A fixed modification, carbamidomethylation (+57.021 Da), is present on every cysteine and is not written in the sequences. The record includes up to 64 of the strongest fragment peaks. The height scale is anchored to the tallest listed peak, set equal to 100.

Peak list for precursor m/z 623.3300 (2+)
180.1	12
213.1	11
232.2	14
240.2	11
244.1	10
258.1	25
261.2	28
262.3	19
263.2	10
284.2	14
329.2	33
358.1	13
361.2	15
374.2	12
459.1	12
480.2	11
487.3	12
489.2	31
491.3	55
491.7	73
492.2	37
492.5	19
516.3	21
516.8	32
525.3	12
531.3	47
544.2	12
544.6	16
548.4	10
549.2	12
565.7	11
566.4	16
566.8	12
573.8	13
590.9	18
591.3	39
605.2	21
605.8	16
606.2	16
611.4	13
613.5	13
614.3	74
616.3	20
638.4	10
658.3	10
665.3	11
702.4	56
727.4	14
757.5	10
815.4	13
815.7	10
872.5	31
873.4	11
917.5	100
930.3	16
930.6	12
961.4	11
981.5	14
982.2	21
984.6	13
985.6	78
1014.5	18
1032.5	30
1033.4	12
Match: LM[Oxidation]LGINVEQGR, firm
Modified residues: oxidation on M2; Elemental formula: C52H92N16O17S; Calculated monoisotopic mass: 1244.6547 Da; Mass error: -7.4 ppm; Explained intensity: 29%; From protein: Assimilatory sulfite reductase (ferredoxin) (AB1Y20_008650, A0AB34IV53); Location: 447-457; Taxon: Prymnesium parvum
Annotation: y2 232.2; b2 261.2; b3 374.2; y4 489.2; a5 516.3; precursor-H2O(2+) 614.3; b6 658.3; y6 702.4; b7 757.5; y7 815.4; y8 872.5; y8 iso1 873.4; y9 985.6; b9 1014.5

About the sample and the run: Taxonomy: Prymnesium parvum. Experimental condition: strain: 12B1; material: lyophilized cell pellet; extract: tryptic peptides (urea/SDS lysate). Protein cleavage by trypsin. Spectra from Orbitrap Fusion, fragmentation method CID. Low-resolution MS/MS; allow 0.5 m/z on fragment masses.